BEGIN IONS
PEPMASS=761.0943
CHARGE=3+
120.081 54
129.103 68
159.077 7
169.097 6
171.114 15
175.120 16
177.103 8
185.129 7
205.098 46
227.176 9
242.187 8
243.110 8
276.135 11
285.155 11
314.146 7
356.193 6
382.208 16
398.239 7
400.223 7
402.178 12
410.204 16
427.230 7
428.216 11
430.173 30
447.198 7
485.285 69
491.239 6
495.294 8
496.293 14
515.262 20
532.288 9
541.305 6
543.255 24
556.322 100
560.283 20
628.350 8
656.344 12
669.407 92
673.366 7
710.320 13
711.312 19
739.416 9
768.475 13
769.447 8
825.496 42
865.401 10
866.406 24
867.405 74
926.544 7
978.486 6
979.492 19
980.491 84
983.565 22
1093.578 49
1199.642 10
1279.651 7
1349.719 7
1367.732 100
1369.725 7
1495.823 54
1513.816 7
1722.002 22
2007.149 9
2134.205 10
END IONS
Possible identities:
1) FGAGNILLKPASEGTGVIAGGPVR, probability 0.99
Molecular formula: C102H169N29O30 | Calculated mass: 2280.2590 Da | Error: +0.9 ppm | Matched intensity: 61% | Bonds covered: 17 of 23 | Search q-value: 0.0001 | Species: Bacillus subtilis
Ion assignments:
- 120.081: imm(F)
- 159.077: int. AS
- 169.097: int. PA
- 175.120: y1
- 177.103: a2
- 185.129: int. IA
- 205.098: b2
- 227.176: int. IL
- 242.187: int. LK
- 243.110: int. AGN
- 276.135: b3
- 285.155: int. GNI
- 356.193: int. AGNI
- 398.239: int. GNIL
- 430.173: b5-NH3
- 447.198: b5
- 485.285: y5
- 532.288: a6
- 543.255: b6-NH3
- 556.322: y6
- 560.283: b6
- 656.344: b7-NH3
- 669.407: y7
- 673.366: b7
- 739.416: y16-H2O^2
- 768.475: y8
- 825.496: y9
- 926.544: y10
- 983.565: y11
- 1199.642: y13
- 1349.719: y15-H2O
- 1367.732: y15
- 1495.823: y16
- 1513.816: b16
- 1722.002: y18
- 2134.205: y23

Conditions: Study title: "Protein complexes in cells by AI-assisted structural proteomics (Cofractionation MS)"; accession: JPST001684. The sample was prepared from Bacillus subtilis subsp. subtilis str. 168. Sample conditions: strain: 168. The digesting enzyme was trypsin. Data were collected on Q Exactive.